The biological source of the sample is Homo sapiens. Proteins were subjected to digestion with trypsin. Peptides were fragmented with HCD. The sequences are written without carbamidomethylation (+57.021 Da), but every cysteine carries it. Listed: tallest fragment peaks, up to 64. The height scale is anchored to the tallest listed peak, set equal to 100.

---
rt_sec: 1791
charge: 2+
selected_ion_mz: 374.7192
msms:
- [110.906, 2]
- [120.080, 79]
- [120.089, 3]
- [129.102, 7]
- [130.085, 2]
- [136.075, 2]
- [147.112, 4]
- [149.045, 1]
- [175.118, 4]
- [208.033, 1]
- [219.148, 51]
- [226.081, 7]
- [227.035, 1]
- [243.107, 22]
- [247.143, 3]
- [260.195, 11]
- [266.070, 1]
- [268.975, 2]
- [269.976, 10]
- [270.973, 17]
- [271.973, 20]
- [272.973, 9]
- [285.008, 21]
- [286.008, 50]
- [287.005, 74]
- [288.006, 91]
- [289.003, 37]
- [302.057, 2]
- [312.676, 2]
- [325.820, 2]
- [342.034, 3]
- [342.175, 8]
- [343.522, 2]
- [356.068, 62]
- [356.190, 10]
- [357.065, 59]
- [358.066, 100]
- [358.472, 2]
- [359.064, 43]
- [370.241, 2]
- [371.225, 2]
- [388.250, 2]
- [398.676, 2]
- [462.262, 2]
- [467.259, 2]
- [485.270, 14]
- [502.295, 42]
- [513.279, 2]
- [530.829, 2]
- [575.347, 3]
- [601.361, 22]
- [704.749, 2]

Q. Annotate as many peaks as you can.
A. y1+ +K 147.11 | y2+ +L 260.20 | y3+ +Q 388.25 | y4+ +N 502.30 | y5+ +V 601.36 | b2+ +FV 247.14 | y1-H2O+ 129.10 | y1-NH3+ 130.09 | y3-H2O+ 370.24 | y3-NH3+ 371.23 | y4-NH3+ 485.27 | a2+ 219.15 | VNQ internal 342.18 | NQL internal 356.19 | imm(F) 120.08

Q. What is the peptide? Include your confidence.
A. FVNQLK
Confidence in the match: 99%

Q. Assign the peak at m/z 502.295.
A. The identity of the m/z 502.295 peak is y4+: the last 4 residues (NQLK), charge 1+.

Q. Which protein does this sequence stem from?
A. MICOS complex subunit MIC60 (IMMT, Q16891), residues 709 to 714.

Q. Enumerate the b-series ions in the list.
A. b2.